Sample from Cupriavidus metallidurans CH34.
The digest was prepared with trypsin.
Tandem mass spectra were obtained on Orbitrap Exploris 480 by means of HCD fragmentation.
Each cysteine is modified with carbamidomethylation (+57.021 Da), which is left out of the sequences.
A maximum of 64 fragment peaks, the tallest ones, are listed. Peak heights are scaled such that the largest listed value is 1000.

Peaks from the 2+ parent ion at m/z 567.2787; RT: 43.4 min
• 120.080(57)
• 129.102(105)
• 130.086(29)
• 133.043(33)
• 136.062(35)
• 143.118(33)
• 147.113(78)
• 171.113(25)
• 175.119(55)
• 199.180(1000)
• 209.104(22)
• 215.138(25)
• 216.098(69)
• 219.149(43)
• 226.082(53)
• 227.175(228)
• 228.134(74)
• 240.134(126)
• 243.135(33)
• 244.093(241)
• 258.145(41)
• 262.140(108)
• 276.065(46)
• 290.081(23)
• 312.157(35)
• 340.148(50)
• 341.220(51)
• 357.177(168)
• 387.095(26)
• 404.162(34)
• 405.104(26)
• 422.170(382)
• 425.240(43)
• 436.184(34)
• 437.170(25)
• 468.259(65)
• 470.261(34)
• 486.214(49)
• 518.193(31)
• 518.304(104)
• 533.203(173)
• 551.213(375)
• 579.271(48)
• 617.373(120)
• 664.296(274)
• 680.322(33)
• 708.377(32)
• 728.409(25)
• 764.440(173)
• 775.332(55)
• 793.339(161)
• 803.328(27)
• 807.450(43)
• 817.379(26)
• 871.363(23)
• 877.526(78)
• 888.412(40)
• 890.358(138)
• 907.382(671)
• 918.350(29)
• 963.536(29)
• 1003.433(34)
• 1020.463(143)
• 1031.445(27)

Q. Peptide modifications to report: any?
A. Nope.

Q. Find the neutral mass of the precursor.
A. That works out to 1132.543 Da: (m/z − 1.00728) × 2.

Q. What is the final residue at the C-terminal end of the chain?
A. It is lysine (K).

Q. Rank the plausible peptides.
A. {"LLNEIECDK": 0.99}

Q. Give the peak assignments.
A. 129.102 is y1-H2O | 130.086 is y1-NH3 | 133.043 is Imm-C(cam) | 147.113 is y1 | 199.180 is a2 | 215.138 is int(EI-CO) | 216.098 is int(NE-CO) | 226.082 is int(NE-H2O) | 227.175 is b2 | 228.134 is int(LN) | 243.135 is int(EI) | 244.093 is int(NE) | 262.140 is y2 | 276.065 is int(CD) | 290.081 is int(EC) | 341.220 is b3 | 357.177 is int(LNE) | 404.162 is y3-H2O | 422.170 is y3 | 470.261 is b4 | 518.193 is int(IECD) | 533.203 is y4-H2O | 551.213 is y4 | 664.296 is y5 | 775.332 is y6-H2O | 793.339 is y6 | 890.358 is y7-NH3 | 907.382 is y7 | 1003.433 is y8-NH3 | 1020.463 is y8

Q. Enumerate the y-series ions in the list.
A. y1, y2, y3, y4, y5, y6, y7 and y8.

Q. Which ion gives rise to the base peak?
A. That peak, m/z 199.180, is a2: the first 2 residues (LL), charge 1+, minus CO.

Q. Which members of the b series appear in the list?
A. b2, b3 and b4.

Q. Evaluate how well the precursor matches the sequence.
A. Calculation gives m/z 567.2790, hence an error of -0.5 ppm.